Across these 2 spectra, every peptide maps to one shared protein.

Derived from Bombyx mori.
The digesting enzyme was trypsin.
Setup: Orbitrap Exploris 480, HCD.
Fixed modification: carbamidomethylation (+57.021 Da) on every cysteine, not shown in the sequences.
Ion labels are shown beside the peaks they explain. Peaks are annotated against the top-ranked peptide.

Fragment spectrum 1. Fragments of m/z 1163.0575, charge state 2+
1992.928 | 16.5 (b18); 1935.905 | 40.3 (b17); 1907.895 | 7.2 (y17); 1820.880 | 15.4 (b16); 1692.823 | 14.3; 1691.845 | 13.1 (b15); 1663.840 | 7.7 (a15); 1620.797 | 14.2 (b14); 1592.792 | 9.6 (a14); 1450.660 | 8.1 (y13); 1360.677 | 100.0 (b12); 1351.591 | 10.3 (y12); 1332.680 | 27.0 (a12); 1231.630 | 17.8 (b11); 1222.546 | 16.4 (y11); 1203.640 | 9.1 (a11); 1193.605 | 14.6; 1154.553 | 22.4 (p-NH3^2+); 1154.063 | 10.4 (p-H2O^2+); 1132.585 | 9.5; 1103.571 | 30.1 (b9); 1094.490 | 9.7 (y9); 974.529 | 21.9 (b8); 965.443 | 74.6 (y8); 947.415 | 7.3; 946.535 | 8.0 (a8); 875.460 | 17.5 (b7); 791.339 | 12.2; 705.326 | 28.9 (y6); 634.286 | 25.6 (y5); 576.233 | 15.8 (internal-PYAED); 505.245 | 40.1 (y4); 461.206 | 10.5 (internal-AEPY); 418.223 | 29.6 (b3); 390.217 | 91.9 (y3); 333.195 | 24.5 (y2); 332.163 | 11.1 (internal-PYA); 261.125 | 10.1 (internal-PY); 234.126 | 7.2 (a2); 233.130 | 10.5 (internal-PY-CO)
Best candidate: NFRPNFVVEGAEPYAEDGWK
Conf.: very strong
Could also be: none close

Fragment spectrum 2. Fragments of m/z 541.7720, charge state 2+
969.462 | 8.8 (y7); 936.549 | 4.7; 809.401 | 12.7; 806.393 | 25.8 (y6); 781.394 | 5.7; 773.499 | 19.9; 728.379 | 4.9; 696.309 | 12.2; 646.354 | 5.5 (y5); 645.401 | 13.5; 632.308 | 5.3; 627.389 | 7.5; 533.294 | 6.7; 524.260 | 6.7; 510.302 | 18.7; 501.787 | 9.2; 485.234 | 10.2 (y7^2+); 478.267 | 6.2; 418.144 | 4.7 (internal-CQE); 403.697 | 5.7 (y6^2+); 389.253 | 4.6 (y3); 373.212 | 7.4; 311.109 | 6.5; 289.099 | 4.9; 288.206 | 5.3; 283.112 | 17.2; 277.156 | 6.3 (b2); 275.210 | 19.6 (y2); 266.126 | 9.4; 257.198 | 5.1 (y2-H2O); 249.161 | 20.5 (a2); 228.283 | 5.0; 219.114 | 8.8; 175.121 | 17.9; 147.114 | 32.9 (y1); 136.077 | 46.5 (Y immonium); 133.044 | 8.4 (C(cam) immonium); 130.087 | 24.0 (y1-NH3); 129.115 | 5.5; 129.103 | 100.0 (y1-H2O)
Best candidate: LYCQENKK
Conf.: very strong
Could also be: none close

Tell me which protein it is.
MOSC domain-containing protein (692954, A0A8R2RB64).

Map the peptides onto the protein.
LYCQENKK (30-37), NFRPNFVVEGAEPYAEDGWK (235-254).

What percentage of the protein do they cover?
Covered residues: 28/338 (8%).